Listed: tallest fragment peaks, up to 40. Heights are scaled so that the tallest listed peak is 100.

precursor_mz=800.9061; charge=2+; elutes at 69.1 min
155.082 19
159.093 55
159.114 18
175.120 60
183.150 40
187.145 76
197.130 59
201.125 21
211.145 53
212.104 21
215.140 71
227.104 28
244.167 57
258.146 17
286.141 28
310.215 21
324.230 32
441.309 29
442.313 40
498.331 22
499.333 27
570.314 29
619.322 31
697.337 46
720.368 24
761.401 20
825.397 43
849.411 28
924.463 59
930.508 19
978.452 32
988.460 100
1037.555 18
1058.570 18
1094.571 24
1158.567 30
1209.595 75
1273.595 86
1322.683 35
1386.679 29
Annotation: {"y1": 175.120, "a2": 187.145, "b2-H2O": 197.130, "b2": 215.140, "internal-LN(deam)G": 286.141, "b3-H2O": 310.215, "y5": 697.337, "y6-CH4SO": 761.401, "y6": 825.397, "y7-CH4SO": 924.463, "y7": 988.460, "y9-CH4SO": 1094.571, "y9": 1158.567, "y10-CH4SO": 1209.595, "y10": 1273.595, "y11-CH4SO": 1322.683, "y11": 1386.679}
Top candidate: ITLN(deam)GIYQFIM(ox)DR - 99%
Modified residues: deamidation on N4 and oxidation on M11; Formula: C72H113N17O22S; Theoretical neutral mass: 1599.7967 Da; Bonds covered: 7 of 12; Stretches of unproven order: I1-T2, G5-I6, F9-D12

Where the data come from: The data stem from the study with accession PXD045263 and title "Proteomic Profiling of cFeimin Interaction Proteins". Organism: Homo sapiens. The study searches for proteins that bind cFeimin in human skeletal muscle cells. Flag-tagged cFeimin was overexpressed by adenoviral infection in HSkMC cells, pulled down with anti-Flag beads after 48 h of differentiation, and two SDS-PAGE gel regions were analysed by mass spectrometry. Proteolytic enzyme: trypsin. The instrument was Orbitrap Fusion, and the fragmentation method was HCD.